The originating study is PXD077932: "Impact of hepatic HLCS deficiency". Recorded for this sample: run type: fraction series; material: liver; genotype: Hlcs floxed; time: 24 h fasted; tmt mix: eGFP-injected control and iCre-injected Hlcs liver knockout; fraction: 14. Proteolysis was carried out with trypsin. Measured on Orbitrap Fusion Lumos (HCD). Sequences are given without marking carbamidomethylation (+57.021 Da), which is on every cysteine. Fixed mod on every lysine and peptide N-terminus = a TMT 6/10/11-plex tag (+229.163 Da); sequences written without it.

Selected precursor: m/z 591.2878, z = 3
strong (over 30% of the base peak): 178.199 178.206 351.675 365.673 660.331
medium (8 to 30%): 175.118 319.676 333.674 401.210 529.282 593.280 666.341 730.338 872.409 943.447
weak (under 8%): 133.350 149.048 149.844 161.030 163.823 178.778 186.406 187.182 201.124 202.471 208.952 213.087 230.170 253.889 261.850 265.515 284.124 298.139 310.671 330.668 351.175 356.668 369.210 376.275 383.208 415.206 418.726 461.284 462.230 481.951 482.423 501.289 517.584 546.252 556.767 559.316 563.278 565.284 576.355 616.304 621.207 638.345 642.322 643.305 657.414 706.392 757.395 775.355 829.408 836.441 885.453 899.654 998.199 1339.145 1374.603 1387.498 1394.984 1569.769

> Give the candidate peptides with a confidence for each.
SM[Oxidation]EHVAPDPTGTER
Assignment confidence: firm
Alternative assignments: n/a

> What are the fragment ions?
y6 at 660.331 | b4^2+ at 365.673 | y8 at 872.409 | b4 at 730.338 | b3-64 at 529.282 | y9 at 943.447 | b3 at 593.280 | b4-64 at 666.341 | y1 at 175.118 | cleaved tag at 230.170 | y6-18 at 642.322 | int PD at 213.087 | b5^2+ at 415.206 | y5 at 563.278 | a3 at 565.284 | b5 at 829.408 | int APD at 284.124 | y6^2+ at 330.668 | y5-17 at 546.252 | b8^2+ at 556.767 | b6-64 at 836.441 | y4 at 462.230 | y6-17 at 643.305 | y7 at 775.355 | b4-18^2+ at 356.668

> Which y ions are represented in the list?
y1, y4, y5, y6, y7, y8 and y9.

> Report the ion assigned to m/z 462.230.
m/z 462.230 is identified as y4, representing the last 4 residues (GTER), charge 1+.

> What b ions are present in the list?
b3, b4, b5 and b8.

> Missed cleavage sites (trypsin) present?
Zero.